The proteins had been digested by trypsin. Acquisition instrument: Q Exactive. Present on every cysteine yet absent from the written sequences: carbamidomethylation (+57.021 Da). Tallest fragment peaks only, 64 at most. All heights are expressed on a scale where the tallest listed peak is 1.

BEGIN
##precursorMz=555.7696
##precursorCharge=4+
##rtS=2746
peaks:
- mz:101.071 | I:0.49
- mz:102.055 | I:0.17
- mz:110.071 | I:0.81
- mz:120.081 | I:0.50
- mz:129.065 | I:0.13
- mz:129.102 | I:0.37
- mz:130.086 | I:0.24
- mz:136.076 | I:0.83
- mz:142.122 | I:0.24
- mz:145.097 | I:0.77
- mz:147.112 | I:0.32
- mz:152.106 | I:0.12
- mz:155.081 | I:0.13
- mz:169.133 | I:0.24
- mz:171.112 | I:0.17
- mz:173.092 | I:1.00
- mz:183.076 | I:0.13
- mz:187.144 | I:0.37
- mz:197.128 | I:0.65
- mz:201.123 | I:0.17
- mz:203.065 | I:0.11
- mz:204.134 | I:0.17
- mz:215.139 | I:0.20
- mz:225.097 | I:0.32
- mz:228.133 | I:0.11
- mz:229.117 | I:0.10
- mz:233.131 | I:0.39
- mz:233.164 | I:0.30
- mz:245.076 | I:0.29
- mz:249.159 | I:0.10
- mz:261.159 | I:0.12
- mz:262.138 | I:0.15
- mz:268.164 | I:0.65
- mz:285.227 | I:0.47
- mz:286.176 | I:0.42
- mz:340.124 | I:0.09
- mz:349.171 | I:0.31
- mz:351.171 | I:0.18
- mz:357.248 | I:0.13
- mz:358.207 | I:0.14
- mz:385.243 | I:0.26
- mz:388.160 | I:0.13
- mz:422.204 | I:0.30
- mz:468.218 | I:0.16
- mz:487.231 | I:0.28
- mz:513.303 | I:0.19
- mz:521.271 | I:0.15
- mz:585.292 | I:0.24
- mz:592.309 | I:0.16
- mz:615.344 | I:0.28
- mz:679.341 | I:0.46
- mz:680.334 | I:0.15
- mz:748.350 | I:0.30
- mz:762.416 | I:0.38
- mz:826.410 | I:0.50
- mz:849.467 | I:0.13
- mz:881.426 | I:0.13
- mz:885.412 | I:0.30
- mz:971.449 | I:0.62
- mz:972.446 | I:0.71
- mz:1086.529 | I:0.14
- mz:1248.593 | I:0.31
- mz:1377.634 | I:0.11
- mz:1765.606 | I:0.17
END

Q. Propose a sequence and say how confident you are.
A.
#1 LTAVQAGSDEYISHYVHSDK: 0.99

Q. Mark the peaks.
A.
136.08 → Y immonium
110.07 → H immonium
972.45 → b_10
197.13 → b_2-H2O
268.16 → b_3-H2O
971.45 → b_18-NH3++
826.41 → b_9-NH3
101.07 → Q immonium
286.18 → b_3
129.10 → y_1-H2O
187.14 → a_2
225.10 → SH internal
147.11 → y_1
1248.59 → b_12
349.17 → y_3
885.41 → y_7
748.35 → y_6
245.08 → DE internal
385.24 → b_4
130.09 → y_1-NH3
585.29 → y_5
215.14 → b_2
513.30 → b_5
171.11 → AV internal
201.12 → IS internal
102.06 → E immonium
468.22 → y_4-H2O
262.14 → y_2
388.16 → SHY internal
129.07 → AG internal
357.25 → a_4
1377.63 → y_11
203.07 → SD internal
228.13 → VQ internal
340.12 → HSD internal
Probably co-isolated: TAIFSAVAM(ox)GK [z=2] - b_2 173.09, y_2 204.13, y_4 422.20, y_5 521.27, y_6 592.31, y_7 679.34